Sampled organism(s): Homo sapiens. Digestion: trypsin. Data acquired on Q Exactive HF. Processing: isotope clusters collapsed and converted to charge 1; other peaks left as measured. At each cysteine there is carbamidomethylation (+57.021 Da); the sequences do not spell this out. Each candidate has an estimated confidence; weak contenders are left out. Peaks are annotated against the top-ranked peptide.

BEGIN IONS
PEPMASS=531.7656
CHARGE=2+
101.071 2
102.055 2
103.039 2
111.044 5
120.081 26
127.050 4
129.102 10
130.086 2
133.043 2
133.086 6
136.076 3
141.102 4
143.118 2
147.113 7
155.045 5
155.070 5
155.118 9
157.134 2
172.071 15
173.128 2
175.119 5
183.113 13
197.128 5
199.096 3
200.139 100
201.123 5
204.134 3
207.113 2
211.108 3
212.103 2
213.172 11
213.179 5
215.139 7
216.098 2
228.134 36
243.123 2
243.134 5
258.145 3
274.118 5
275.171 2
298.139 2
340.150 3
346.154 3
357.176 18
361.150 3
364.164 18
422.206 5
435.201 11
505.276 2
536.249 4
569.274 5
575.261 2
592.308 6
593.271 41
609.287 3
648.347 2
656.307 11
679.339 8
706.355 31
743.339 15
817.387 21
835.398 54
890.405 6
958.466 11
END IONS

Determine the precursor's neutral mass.
Using (m/z − 1.00728) × 2, the mass is 1061.517 Da.

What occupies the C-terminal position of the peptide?
Lysine (K)

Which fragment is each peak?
[(147.113, "y1"), (204.134, "y2"), (364.164, "y3"), (435.201, "y4"), (536.249, "y5"), (593.271, "y6"), (706.355, "y7"), (835.398, "y8"), (228.134, "b2"), (357.176, "b3"), (129.102, "y1-H2O"), (130.086, "y1-NH3"), (346.154, "y3-H2O"), (575.261, "y6-H2O"), (817.387, "y8-H2O"), (211.108, "b2-NH3"), (340.150, "b3-NH3"), (200.139, "a2"), (215.139, "int IE-CO"), (243.134, "int IE"), (102.055, "imm. E"), (133.043, "imm. C(cam)")]

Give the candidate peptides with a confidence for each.
NIELGTACGK
Estimated probability: 99%

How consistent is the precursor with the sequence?
Calc. m/z 531.7660, error -0.8 ppm.